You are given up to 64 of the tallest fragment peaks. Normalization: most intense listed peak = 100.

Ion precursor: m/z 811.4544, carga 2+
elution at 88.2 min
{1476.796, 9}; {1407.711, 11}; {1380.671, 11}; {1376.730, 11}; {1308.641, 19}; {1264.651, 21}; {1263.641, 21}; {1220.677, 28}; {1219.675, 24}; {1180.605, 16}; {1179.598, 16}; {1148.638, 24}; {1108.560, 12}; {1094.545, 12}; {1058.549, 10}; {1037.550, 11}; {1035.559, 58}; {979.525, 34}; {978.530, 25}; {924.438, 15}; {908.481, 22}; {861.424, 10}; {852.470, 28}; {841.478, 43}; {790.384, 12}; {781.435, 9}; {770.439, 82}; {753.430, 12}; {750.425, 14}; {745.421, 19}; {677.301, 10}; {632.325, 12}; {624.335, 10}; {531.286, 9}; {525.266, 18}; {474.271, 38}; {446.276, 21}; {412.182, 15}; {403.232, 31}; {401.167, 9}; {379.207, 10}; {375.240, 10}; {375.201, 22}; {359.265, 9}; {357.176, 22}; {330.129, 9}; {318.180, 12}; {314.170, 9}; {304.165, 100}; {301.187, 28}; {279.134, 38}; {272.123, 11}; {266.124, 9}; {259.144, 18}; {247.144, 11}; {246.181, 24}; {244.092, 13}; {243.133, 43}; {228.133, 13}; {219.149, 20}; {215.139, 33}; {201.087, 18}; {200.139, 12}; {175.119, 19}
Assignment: GVFVAIGHAPANELVK (99%)
PTMs: none
Calculated mass: 1620.8988 Da
Matched intensity: 63%
Protein's organism: Ruegeria pomeroyi
Observed mass: 1620.894 Da
Order taken from the database: G1-F3, P10-E13, V15-K16
Annotated peaks: 215.14 int(EL-CO), 219.15 int(VF-CO), 243.13 int(EL), 244.09 int(NE), 246.18 y2, 247.14 int(VF), 266.12 int(GHA), 304.17 b3, 318.18 int(FVA), 357.18 int(NEL), 359.27 y3, 375.24 a4, 379.21 int(AIGH), 403.23 b4, 412.18 int(PANE), 446.28 a5, 474.27 b5, 525.27 int(PANEL), 624.34 int(PANELV), 632.33 b13++, 770.44 y7, 781.44 b8, 841.48 y8, 852.47 b9, 978.53 y9, 1035.56 y10, 1148.64 y11, 1219.68 y12, 1220.68 y12 isotope, 1263.64 b13, 1264.65 b13 isotope, 1376.73 b14

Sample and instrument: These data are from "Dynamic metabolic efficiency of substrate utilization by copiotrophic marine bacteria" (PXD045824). Species listed for the study: Alteromonas macleodii and Ruegeria pomeroyi DSS-3. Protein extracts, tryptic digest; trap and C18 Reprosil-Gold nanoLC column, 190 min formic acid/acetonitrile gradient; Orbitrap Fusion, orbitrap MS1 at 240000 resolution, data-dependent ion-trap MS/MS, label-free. Recorded for this sample: strain: DSS-3; material: cells; medium: acetate. Digestion enzyme: trypsin. For these measurements the instrument was Orbitrap Fusion.